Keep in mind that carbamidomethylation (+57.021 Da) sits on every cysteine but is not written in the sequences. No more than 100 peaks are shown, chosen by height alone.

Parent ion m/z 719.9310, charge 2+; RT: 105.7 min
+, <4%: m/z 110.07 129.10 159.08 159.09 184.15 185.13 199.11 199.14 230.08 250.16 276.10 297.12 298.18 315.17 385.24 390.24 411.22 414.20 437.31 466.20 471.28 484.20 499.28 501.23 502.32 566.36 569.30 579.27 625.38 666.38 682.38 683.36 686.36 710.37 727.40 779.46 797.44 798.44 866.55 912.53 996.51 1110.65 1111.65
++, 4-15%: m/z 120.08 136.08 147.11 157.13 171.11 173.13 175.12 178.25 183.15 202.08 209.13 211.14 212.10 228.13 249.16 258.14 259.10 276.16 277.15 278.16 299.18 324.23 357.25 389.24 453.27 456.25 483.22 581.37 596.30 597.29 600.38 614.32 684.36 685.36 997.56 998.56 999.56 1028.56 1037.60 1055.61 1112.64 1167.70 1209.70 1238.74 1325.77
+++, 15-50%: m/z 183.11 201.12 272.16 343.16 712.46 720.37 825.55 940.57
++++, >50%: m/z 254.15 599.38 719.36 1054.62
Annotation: 129.10 y1-H2O | 147.11 y1 | 157.13 int AI-CO | 159.08 int SA | 173.13 a2 | 183.11 b2-H2O | 183.15 int LP-CO | 184.15 int LP-CO 13C | 185.13 int AI | 201.12 b2 | 202.08 int ND-CO | 211.14 int LP | 228.13 int IN | 230.08 int ND | 254.15 b3-H2O | 258.14 y2-H2O | 272.16 b3 | 276.16 y2 | 324.23 int LLP | 343.16 int IND | 357.25 a4 | 385.24 b4 | 389.24 y3 | 390.24 y3 13C | 414.20 int AIND | 437.31 int LLPL | 453.27 int PLLE | 456.25 int INDL | 502.32 y4 | 581.37 y5-H2O | 596.30 b6-H2O | 597.29 b6-NH3 | 599.38 y5 | 600.38 y5 13C | 614.32 b6 | 710.37 b7-NH3 | 712.46 y6 | 727.40 b7 | 825.55 y7 | 940.57 y8 | 1037.60 y9-NH3 | 1054.62 y9 | 1055.61 y9 13C | 1167.70 y10 | 1238.74 y11 | 1325.77 y12
Proposed sequence: ISAINDLLPLLEK, 0.99
Theoretical neutral mass: 1437.8443 Da | Mass error: +2.2 ppm | Bonds covered: 12 of 12 | Precursor neutral mass: 1437.847 Da | Residues the ladder does not order: none

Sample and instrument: The sample analysed here came from Moorella thermoacetica ATCC 39073. Sample conditions: strain: ATCC 39073. Proteins were digested with trypsin. Which instrument and fragmentation? Orbitrap Fusion Lumos and HCD.